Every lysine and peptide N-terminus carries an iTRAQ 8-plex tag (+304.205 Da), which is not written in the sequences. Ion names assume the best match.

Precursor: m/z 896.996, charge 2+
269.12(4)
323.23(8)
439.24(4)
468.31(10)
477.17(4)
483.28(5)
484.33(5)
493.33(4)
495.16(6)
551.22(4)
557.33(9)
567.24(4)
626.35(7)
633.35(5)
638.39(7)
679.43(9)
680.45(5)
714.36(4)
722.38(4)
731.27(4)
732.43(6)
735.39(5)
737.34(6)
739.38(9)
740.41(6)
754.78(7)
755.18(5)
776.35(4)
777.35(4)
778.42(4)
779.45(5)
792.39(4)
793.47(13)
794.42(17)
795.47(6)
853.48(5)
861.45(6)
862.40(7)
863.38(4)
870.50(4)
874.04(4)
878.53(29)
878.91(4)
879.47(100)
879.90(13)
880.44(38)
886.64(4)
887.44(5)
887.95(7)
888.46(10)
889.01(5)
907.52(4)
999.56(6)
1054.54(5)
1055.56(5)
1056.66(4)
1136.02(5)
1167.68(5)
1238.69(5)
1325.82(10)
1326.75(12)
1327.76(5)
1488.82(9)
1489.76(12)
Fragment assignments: 567.24 is y5+, 638.39 is y6+, 737.34 is y7+, 794.42 is y8+, 907.52 is y9+, 1054.54 is y10+, 1167.68 is y11+, 1238.69 is y12+, 1325.82 is y13+, 468.31 is b1+, 626.35 is b3+, 739.38 is b4+, 886.64 is b5+, 999.56 is b6+, 776.35 is y8-H2O+, 777.35 is y8-NH3+, 1489.76 is a12+, 795.47 is y8+ isotope
Top candidate: YSALFLGVAYGATR
Assignment confidence: high
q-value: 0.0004 | Source protein: ATP synthase F(0) complex subunit e, mitochondrial (ATP5ME, P56385) | Protein positions: 16-29 | Organism: Homo sapiens | Observed mass: 1791.977 Da | Order not shown by the fragments: Y10-R14

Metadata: The origin of the sample is Homo sapiens. Sample details: material: brain frontal lobe extract; clinical group: non-dementia postmortem; extract: streptavidin affinity capture eluate with biotinylated somatostatin peptide baits; mixed baits: SST28, SST14, SST14Δ7–10 control. The proteins were cleaved with trypsin. How were the spectra acquired? On Orbitrap Fusion ETD, using CID. Fragment m/z values are accurate only to about 0.5.